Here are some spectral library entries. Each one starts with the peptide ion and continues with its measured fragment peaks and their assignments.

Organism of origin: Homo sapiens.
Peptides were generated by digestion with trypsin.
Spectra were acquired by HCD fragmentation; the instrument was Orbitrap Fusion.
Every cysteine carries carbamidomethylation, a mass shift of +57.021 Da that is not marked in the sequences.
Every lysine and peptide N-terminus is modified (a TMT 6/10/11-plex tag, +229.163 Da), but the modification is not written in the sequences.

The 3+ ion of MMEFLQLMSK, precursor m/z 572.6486
  (768.363,999) b4
  (463.308,782) y2
  (594.349,703) y3
  (621.294,489) b3
  (376.276,470) y1
  (1009.505,464) b6
  (707.434,369) y4
  (881.446,368) b5
  (149.550,274)
  (120.081,237) immonium F
  (230.170,183) intact tag
  (173.461,142)
  (248.180,128)
  (821.406,125)
  (149.543,108)
  (149.537,105)
  (740.365,103) a4
  (101.071,102) immonium Q
  (934.492,96)
  (149.556,90)
  (242.150,83) int(LQ)
  (149.563,80)
  (818.465,79) y5-NH3
  (447.312,70)
  (104.052,68) immonium M
  (492.252,67) b2
  (731.467,66)
  (149.530,65)
  (613.387,61)
  (905.514,59)
  (981.506,59) a6
  (835.490,58) y5
  (136.075,57)
  (548.316,56)
  (149.569,56)
  (523.309,55)
  (618.383,54)
  (898.474,50)
  (710.395,49)
  (110.071,48)
  (680.383,48)
  (441.227,45)
  (528.335,45)
  (217.137,44)
  (1122.583,43) b7
  (361.210,43) b1
  (576.334,43) y3-H2O
  (473.329,42)
  (729.375,41)
  (546.382,41)
  (844.552,41)
  (623.291,41)
  (593.345,40)
  (214.155,38) int(LQ-CO)
  (706.430,38)
  (173.452,38)
  (456.622,36)
  (149.575,36)
  (853.452,36) a5
  (670.458,35)
  (343.254,35)
  (1008.502,35)
  (197.128,34)
  (554.843,34)
P(correct): 99%

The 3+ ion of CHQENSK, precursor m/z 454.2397
  (527.260,999) b2
  (250.136,929)
  (577.351,615) y3
  (272.647,592)
  (463.308,518) y2
  (328.163,515) b3 2+
  (390.200,506) b1
  (706.394,391) y4
  (499.265,325) a2
  (376.276,322) y1
  (230.170,300) intact tag
  (448.564,229) parent-NH3 3+
  (442.889,214)
  (392.684,197) b4 2+
  (264.133,193) b2 2+
  (101.071,191) immonium Q
  (314.165,167)
  (110.071,167) immonium H
  (560.324,147) y3-NH3
  (173.459,142)
  (817.428,135) y5-NH3
  (362.205,133) a1
  (370.173,123)
  (689.368,118) y4-NH3
  (688.384,105) y4-H2O
  (442.559,99)
  (655.318,98) b3
  (384.171,80) b4-NH3 2+
  (588.320,79)
  (436.250,75)
  (241.081,72)
  (448.231,69) parent-H2O 3+
  (408.724,67) y5-H2O 2+
  (834.451,61) y5
  (378.686,59)
  (449.705,56) b5 2+
  (441.193,52) b5-NH3 2+
  (473.291,50)
  (419.562,46)
  (204.632,45)
  (313.244,44)
  (526.254,44)
  (800.402,44)
  (544.287,42)
  (400.211,41)
  (717.363,41)
  (252.178,40)
  (258.108,39) int(QE)
  (595.283,39)
  (445.298,37) y2-H2O
  (427.195,37)
  (784.360,36) b4
  (468.741,36)
  (327.661,36)
  (240.097,33) int(QE-H2O)
  (671.357,31)
  (594.283,31)
  (249.635,31)
  (559.338,31) y3-H2O
  (330.270,30)
  (585.771,29)
  (213.087,29)
  (102.055,29) immonium E
  (248.180,28)
P(correct): 99%